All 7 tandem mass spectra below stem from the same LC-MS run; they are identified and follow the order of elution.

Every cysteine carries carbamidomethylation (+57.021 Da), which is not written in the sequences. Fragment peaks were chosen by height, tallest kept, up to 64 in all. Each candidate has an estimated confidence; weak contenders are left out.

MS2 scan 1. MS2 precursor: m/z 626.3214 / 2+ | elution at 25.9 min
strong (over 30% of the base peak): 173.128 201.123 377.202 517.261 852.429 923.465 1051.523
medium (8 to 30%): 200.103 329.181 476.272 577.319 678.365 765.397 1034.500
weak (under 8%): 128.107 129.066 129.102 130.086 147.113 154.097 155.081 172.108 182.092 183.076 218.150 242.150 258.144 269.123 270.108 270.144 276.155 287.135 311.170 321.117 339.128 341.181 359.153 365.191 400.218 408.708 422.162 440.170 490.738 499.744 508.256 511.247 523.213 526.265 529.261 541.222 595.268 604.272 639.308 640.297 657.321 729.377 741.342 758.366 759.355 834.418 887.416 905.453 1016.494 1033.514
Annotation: 147.113 is y1 +K | 276.155 is y2 +E | 377.202 is y3 +T | 476.272 is y4 +V | 577.319 is y5 +T | 678.365 is y6 +T | 765.397 is y7 +S | 852.429 is y8 +S | 923.465 is y9 +A | 1051.523 is y10 +Q | 526.265 is y10^2 | 201.123 is b2 +SI | 329.181 is b3 +Q | 400.218 is b4 +A | 129.102 is y1-18 | 130.086 is y1-17 | 258.144 is y2-18 | 834.418 is y8-18 | 905.453 is y9-18 | 1033.514 is y10-18 | 1034.500 is y10-17 | 517.261 is y10-18^2 | 311.170 is b3-18 | 657.321 is b7-18 | 758.366 is b8-18 | 759.355 is b8-17 | 173.128 is a2 | 172.108 is int. QA-28 | 200.103 is int. QA | 242.150 is int. IQ | 269.123 is int. QAS-18 | 287.135 is int. QAS
Sequence: SIQASSTTVTEK
Confidence: high
Other contenders: nothing close
Formula: C51H90N14O22; Observed mass: 1250.628 Da

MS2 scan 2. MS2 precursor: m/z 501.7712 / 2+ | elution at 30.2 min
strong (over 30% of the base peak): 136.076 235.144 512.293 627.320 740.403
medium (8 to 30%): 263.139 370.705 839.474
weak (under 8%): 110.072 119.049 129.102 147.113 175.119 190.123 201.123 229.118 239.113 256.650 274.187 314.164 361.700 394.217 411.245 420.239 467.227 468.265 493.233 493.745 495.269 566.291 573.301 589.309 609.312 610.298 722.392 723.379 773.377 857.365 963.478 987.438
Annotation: 175.119 is y1 +R | 274.187 is y2 +V | 411.245 is y3 +H | 512.293 is y4 +T | 256.650 is y4^2 | 627.320 is y5 +D | 314.164 is y5^2 | 740.403 is y6 +I | 370.705 is y6^2 | 839.474 is y7 +V | 420.239 is y7^2 | 263.139 is b2 +YV | 394.217 is y3-17 | 495.269 is y4-17 | 609.312 is y5-18 | 610.298 is y5-17 | 722.392 is y6-18 | 723.379 is y6-17 | 361.700 is y6-18^2 | 235.144 is a2 | 201.123 is int. ID-28 | 229.118 is int. ID | 239.113 is int. TH | 467.227 is int. IDTH | 110.072 is imm H | 136.076 is imm Y
Sequence: YVIDTHVR
Confidence: high
Other contenders: nothing close
Formula: C45H71N13O13; Observed mass: 1001.528 Da

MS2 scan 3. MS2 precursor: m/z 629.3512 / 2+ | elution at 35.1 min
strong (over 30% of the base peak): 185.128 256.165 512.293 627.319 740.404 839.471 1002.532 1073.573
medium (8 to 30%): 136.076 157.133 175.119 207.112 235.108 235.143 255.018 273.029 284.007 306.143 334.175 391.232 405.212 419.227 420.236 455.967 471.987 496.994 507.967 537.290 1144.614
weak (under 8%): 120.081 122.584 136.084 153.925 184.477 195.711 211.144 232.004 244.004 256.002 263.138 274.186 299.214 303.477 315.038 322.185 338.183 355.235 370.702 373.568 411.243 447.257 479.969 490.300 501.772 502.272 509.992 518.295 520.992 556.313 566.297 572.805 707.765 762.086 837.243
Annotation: 175.119 is y1 +R | 274.186 is y2 +V | 411.243 is y3 +H | 512.293 is y4 +T | 627.319 is y5 +D | 740.404 is y6 +I | 370.702 is y6^2 | 839.471 is y7 +V | 420.236 is y7^2 | 1002.532 is y8 +Y | 501.772 is y8^2 | 1073.573 is y9 +A | 537.290 is y9^2 | 1144.614 is y10 +A | 572.805 is y10^2 | 185.128 is b2 +IA | 256.165 is b3 +A | 419.227 is b4 +Y | 518.295 is b5 +V | 157.133 is a2 | 391.232 is a4 | 490.300 is a5 | 207.112 is int. AY-28 | 235.108 is int. AY | 235.143 is int. YV-28 | 263.138 is int. YV | 306.143 is int. AAY | 334.175 is int. AYV | 338.183 is int. THV | 405.212 is int. AAYV | 447.257 is int. AYVI | 136.076 is imm Y | 502.272 is y8^2 13C
Sequence: IAAYVIDTHVR
Confidence: high
Other contenders: nothing close
Formula: C57H92N16O16; Observed mass: 1256.688 Da

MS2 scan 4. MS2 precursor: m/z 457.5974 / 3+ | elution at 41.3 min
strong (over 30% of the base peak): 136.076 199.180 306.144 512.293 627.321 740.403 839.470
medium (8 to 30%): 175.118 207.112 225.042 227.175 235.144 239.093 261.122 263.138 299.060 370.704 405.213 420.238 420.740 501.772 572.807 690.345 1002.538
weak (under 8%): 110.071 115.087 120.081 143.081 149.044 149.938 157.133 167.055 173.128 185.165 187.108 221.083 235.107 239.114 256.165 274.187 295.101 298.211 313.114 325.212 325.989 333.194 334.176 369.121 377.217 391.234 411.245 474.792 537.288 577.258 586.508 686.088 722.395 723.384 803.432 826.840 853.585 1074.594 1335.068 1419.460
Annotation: 175.118 is y1 +R | 274.187 is y2 +V | 411.245 is y3 +H | 512.293 is y4 +T | 627.321 is y5 +D | 740.403 is y6 +I | 370.704 is y6^2 | 839.470 is y7 +V | 420.238 is y7^2 | 1002.538 is y8 +Y | 501.772 is y8^2 | 537.288 is y9^2 +A | 572.807 is y10^2 +A | 227.175 is b2 +LI | 298.211 is b3 +A | 722.395 is y6-18 | 723.384 is y6-17 | 199.180 is a2 | 115.087 is int. AA-28 | 143.081 is int. AA | 207.112 is int. AY-28 | 235.107 is int. AY | 235.144 is int. YV-28 | 239.114 is int. TH | 256.165 is int. IAA | 263.138 is int. YV | 306.144 is int. AAY | 334.176 is int. AYV | 405.213 is int. AAYV | 110.071 is imm H | 136.076 is imm Y
Sequence: LIAAYVIDTHVR
Confidence: high
Other contenders: nothing close
Formula: C63H103N17O17; Observed mass: 1369.770 Da

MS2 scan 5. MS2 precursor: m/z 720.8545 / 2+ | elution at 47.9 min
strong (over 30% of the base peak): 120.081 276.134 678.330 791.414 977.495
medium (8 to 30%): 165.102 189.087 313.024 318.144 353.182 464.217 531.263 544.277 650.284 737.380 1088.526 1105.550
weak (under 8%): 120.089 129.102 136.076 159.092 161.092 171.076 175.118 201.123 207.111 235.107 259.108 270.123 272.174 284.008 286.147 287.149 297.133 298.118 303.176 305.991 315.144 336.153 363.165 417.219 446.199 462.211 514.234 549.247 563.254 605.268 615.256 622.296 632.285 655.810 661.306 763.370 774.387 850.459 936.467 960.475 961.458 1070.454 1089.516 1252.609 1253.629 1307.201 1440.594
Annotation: 175.118 is y1 +R | 303.176 is y2 +Q | 417.219 is y3 +N | 531.263 is y4 +N | 678.330 is y5 +F | 791.414 is y6 +I | 977.495 is y7 +W | 1105.550 is y8 +Q | 1252.609 is y9 +F | 189.087 is b2 +TS | 336.153 is b3 +F | 464.217 is b4 +Q | 650.284 is b5 +W | 763.370 is b6 +I | 286.147 is y2-17 | 514.234 is y4-17 | 661.306 is y5-17 | 774.387 is y6-17 | 960.475 is y7-17 | 1088.526 is y8-17 | 171.076 is b2-18 | 318.144 is b3-18 | 446.199 is b4-18 | 632.285 is b5-18 | 161.092 is a2 | 622.296 is a5 | 207.111 is int. SF-28 | 235.107 is int. SF | 276.134 is int. FQ | 287.149 is int. QW-28 | 315.144 is int. QW | 363.165 is int. SFQ | 462.211 is int. FQW | 549.247 is int. SFQW | 120.081 is imm F | 159.092 is imm W
Sequence: TSFQWIFNNQR
Confidence: high
Other contenders: nothing close
Formula: C66H93N19O18; Observed mass: 1439.694 Da

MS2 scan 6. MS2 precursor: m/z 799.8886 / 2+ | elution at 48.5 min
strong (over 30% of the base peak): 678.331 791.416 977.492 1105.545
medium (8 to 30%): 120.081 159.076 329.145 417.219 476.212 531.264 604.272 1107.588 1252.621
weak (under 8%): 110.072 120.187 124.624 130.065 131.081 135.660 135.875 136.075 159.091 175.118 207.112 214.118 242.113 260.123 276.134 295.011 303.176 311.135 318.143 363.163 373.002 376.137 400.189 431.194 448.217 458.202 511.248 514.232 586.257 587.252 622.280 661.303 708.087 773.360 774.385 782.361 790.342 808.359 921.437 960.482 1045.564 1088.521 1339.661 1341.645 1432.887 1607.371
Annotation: 175.118 is y1 +R | 303.176 is y2 +Q | 417.219 is y3 +N | 531.264 is y4 +N | 678.331 is y5 +F | 791.416 is y6 +I | 977.492 is y7 +W | 1105.545 is y8 +Q | 1252.621 is y9 +F | 1339.661 is y10 +S | 159.076 is b2 +TG | 260.123 is b3 +T | 622.280 is b6 +SFQ | 808.359 is b7 +W | 921.437 is b8 +I | 400.189 is y3-17 | 514.232 is y4-17 | 661.303 is y5-17 | 774.385 is y6-17 | 1088.521 is y8-17 | 242.113 is b3-18 | 329.145 is b4-18 | 476.212 is b5-18 | 604.272 is b6-18 | 790.342 is b7-18 | 131.081 is a2 | 276.134 is int. FQ | 363.163 is int. SFQ | 120.081 is imm F | 159.091 is imm W
Sequence: TGTSFQWIFNNQR
Confidence: high
Other contenders: nothing close
Formula: C72H103N21O21; Observed mass: 1597.763 Da

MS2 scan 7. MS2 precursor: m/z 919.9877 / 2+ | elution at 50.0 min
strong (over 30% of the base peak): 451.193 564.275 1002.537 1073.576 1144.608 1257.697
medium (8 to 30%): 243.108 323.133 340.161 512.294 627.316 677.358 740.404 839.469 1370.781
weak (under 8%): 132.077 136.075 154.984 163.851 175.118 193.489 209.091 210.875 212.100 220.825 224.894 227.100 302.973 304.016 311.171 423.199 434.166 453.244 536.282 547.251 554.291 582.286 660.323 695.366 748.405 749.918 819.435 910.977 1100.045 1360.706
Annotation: 175.118 is y1 +R | 512.294 is y4 +THV | 627.316 is y5 +D | 740.404 is y6 +I | 839.469 is y7 +V | 1002.537 is y8 +Y | 1073.576 is y9 +A | 1144.608 is y10 +A | 1257.697 is y11 +I | 1370.781 is y12 +L | 749.918 is y13^2 +Q | 227.100 is b2 +EP | 582.286 is b5 +NQL | 695.366 is b6 +I | 209.091 is b2-18 | 323.133 is b3-18 | 451.193 is b4-18 | 564.275 is b5-18 | 677.358 is b6-18 | 748.405 is b7-18 | 819.435 is b8-18 | 554.291 is a5 | 910.977 is parent-18^2 | 212.100 is int. PN | 243.108 is int. NQ | 340.161 is int. PNQ | 453.244 is int. PNQL | 136.075 is imm Y
Sequence: EPNQLIAAYVIDTHVR
Confidence: high
Other contenders: nothing close
Formula: C82H131N23O25; Observed mass: 1837.961 Da

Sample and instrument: Source species: Homo sapiens. How were the ions fragmented? By HCD.